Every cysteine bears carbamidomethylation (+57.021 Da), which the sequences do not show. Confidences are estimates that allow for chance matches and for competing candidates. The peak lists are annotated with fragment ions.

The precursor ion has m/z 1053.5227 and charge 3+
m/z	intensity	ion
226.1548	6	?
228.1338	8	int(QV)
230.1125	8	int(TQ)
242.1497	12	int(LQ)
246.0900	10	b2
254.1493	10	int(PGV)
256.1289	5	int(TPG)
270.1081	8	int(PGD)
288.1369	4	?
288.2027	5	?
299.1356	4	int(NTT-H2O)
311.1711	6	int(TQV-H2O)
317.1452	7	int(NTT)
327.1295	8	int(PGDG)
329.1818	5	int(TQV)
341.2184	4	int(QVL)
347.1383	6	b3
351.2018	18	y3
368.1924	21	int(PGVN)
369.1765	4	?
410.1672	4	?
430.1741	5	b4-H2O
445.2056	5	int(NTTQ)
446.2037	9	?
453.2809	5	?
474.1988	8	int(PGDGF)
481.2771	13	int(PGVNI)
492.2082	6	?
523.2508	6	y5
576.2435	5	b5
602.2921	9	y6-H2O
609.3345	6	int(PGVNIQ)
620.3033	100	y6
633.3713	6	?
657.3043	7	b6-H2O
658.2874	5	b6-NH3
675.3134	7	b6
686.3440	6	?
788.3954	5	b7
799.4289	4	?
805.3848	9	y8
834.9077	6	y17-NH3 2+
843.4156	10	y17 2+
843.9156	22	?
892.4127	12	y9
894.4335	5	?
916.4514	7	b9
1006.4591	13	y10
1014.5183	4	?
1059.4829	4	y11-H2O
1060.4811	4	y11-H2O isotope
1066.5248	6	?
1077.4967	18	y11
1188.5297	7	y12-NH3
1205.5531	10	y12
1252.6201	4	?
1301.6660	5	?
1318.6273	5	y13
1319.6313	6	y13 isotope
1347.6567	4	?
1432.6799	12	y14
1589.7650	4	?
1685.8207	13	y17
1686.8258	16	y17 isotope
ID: MNTTQVLGALQSQTPGVNIQANSGQPGDGFK [0.99]
PTMs: none
Theoretical neutral mass: 3157.5462 Da
Error: +0.0 ppm
Backbone bonds with an ion: 17 of 30
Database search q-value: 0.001
Measured neutral mass: 3157.546 Da
Order not shown by the fragments: M1-N2, T4-Q5, G8-A9, L10-T14, P15-V17, G24-Q25, G27-D28, G29-K31

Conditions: Proteins were proteolysed with trypsin. Run on Q Exactive, fragmented with HCD.